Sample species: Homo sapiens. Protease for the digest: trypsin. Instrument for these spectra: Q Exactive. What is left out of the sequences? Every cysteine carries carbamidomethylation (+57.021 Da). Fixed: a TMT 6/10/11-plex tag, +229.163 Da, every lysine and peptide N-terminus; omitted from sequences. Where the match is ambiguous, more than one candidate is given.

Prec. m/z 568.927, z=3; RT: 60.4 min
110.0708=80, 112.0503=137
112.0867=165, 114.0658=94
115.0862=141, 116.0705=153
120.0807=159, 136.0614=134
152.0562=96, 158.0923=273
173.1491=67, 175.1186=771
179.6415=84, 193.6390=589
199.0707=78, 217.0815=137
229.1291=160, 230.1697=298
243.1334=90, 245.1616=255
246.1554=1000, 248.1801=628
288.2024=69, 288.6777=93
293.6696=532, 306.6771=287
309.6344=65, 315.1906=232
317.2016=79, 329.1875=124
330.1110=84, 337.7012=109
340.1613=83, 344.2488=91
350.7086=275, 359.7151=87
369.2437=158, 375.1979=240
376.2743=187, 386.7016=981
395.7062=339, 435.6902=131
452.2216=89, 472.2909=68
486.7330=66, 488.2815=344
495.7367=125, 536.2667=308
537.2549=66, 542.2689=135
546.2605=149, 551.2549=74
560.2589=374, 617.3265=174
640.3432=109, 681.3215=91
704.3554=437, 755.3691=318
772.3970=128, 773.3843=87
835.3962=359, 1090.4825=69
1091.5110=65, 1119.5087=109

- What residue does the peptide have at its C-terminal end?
  Arginine (R).

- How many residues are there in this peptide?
  It contains 12 residues.

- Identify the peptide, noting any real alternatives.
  {"RMS[Phospho]ADMSEIEAR": "99%"}

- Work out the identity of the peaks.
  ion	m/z
immonium R-NH3	112.0867
y1-NH3	158.0923
y1	175.1186
b1^2+	193.6390
int(SE-H2O)	199.0707
int(SE)	217.0815
y2-NH3	229.1291
cleaved tag	230.1697
int(EI)	243.1334
y2	246.1554
b3-H3PO4^2+	293.6696
b4-H3PO4^2+	329.1875
y3	375.1979
b5-H3PO4^2+	386.7016
b5^2+	435.6902
b6-H3PO4^2+	452.2216
y4	488.2815
b7-H3PO4^2+	495.7367
parent-H3PO4^3+	536.2667
b8-H3PO4^2+	560.2589
y5	617.3265
b10-H3PO4^2+	681.3215
y6	704.3554
b5-H3PO4	772.3970
y7	835.3962
y10-H3PO4	1090.4825
b8-H3PO4	1119.5087

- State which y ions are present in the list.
  y1, y2, y3, y4, y5, y6 and y7.